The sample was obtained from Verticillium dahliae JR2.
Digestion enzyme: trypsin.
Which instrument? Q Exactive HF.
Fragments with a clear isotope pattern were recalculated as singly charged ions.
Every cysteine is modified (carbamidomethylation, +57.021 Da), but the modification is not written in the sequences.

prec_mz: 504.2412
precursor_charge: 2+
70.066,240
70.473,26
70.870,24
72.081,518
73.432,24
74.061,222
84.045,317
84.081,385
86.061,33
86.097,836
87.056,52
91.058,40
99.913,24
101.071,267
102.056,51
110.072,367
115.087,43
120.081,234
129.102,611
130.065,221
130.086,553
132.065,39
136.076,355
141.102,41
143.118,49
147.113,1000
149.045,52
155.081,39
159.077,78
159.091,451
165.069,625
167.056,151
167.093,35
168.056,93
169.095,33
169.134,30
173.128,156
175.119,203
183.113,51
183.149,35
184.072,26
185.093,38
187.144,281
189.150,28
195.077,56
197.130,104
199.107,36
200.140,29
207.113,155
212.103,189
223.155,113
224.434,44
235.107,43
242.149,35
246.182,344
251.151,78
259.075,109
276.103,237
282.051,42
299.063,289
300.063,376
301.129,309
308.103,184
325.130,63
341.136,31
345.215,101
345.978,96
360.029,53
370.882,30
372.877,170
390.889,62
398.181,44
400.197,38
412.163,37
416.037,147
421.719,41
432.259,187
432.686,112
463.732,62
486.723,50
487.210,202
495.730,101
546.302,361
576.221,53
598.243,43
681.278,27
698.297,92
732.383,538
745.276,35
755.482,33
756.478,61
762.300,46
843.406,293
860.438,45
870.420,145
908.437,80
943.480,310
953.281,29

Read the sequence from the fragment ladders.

Given a precursor m/z of 504.2412 and a charge of 2+, the neutral mass equals 1006.468 Da.

y fragments, read from the C-terminus, starting with one water and one proton (19.018):
y1 147.113: +128.095 = K
y2 246.182: +99.069 = V
y3 432.259: +186.077 = W
y4 546.302: +114.043 = N
y5 732.383: +186.081 = W
y6 860.438: +128.055 = Q
Going from the last y ion to the whole peptide (MH+): 147.04 = M(+15.99)

The b ions, taken from the N-terminus, build up from a proton (1.007):
b2 276.103: +275.096 = a gap that may be M(+15.99) + Q (this step gives no order)
b4 576.221: +300.118 = a gap that may be H + Y, or N + W (this step gives no order)
b5 762.300: +186.079 = W
MH+ less water exceeds the last b ion by 227.16, corresponding to a gap that may be K + V (this step gives no order)

It matches M(ox)QWNWVK, which is 1006.469 Da by calculation.

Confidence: 0.99
Peaks accounted for: 147.113 y1, 129.102 y1-H2O, 130.086 y1-NH3, 732.383 y5, 72.081 imm. V, 159.091 imm. W, 84.081 imm. K-NH3, 546.302 y4, 246.182 y2, 84.045 imm. Q-NH3, 843.406 y6-NH3, 101.071 imm. Q, 276.103 b2, 487.210 internal-WNW, 212.103 b2-CH4SO, 432.259 y3, 259.075 b2-NH3, 495.730 p-NH3++, 576.221 b4, 87.056 imm. N, 762.300 b5, 860.438 y6, 398.181 b3-CH4SO, 400.197 internal-NWV, 745.276 b5-NH3